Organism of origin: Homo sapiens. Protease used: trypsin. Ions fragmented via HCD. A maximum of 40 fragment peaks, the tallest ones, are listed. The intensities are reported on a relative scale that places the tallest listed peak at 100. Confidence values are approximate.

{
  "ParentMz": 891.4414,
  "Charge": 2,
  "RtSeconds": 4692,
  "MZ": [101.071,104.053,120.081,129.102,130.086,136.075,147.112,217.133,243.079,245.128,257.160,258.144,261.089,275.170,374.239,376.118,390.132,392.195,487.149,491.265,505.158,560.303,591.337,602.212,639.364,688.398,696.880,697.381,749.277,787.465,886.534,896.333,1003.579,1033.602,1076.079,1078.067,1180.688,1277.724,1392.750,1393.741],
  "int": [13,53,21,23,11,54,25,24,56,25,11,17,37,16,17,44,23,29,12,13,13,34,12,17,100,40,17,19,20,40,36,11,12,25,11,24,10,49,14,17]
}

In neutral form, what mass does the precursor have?
Subtract 1.00728 from the m/z and multiply the result by 2: 1780.868 Da.

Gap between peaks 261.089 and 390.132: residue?
The gap amounts to 129.043; the matching residue is glutamate (E) at residue mass 129.043.

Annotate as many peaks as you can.
147.112 is y1 +K, 275.170 is y2 +Q, 374.239 is y3 +V, 560.303 is y5 +GE, 688.398 is y6 +K, 787.465 is y7 +V, 886.534 is y8 +V, 1033.602 is y9 +F, 1277.724 is y11 +PF, 639.364 is y11^2+, 1392.750 is y12 +D, 696.880 is y12^2+, 261.089 is b2 +(ac)-SM, 390.132 is b3 +E, 505.158 is b4 +D, 602.212 is b5 +P, 749.277 is b6 +F, 129.102 is y1-H2O, 130.086 is y1-NH3, 257.160 is y2-H2O, 258.144 is y2-NH3, 243.079 is b2-H2O, 487.149 is b4-H2O, 217.133 is internal-PF-CO, 245.128 is internal-PF, 376.118 is internal-MED, 392.195 is internal-PFF, 491.265 is internal-PFFV, 101.071 is immonium Q, 104.053 is immonium M, 120.081 is immonium F, 697.381 is y12^2+ isotope

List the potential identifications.
(ac)-SMEDPFFVVKGEVQK - 0.99

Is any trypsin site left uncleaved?
1, located after K10.

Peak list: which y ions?
y1, y2, y3, y5, y6, y7, y8, y9, y11 and y12.

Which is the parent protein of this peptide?
Syntaxin-6 (STX6, O43752), residues 2 to 16.

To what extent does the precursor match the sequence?
Calculation gives m/z 891.4426, hence an error of -1.3 ppm.